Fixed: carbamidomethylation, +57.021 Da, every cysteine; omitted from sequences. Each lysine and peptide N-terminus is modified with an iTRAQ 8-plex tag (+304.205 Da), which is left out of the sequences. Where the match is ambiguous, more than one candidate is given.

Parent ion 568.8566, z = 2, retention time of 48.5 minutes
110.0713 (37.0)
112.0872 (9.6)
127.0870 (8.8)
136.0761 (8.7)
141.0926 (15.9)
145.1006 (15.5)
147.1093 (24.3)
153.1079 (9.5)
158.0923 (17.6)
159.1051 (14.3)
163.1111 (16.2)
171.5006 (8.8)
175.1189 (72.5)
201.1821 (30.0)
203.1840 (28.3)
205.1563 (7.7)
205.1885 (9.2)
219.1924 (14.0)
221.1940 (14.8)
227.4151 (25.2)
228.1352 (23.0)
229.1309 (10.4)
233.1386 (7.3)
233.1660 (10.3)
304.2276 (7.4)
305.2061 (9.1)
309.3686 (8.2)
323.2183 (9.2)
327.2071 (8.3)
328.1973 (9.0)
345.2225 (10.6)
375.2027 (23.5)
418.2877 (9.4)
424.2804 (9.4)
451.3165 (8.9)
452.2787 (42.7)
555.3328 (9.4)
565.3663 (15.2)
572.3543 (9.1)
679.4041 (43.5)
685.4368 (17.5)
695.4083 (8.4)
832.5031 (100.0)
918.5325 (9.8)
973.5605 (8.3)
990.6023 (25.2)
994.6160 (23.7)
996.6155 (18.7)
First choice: FINLVAR (0.90)
Modified residues: only the fixed ones | Calculated mass: 1135.7020 Da | Intensity explained: 31% | Bond coverage: 5 of 6 | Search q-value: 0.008 | Measured neutral mass: 1135.699 Da | Order not fixed by the main ion series: V5-A6
What each peak is: immonium R-NH3 = 112.0872, y1-NH3 = 158.0923, y1 = 175.1189, y2-NH3 = 229.1309, y3-NH3 = 328.1973, y3 = 345.2225, a1 = 424.2804, b1 = 452.2787, y5-NH3 = 555.3328, b2 = 565.3663, y5 = 572.3543, b3 = 679.4041, y6 = 685.4368

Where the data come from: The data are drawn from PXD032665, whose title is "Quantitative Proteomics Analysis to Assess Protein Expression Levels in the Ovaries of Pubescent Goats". organism=Capra hircus. Sample details: strain: Anhui white goat; material: ovary; itraq mix: prepubertal and pubertal ovaries. Digestion was done with trypsin. Acquisition instrument: Q Exactive HF.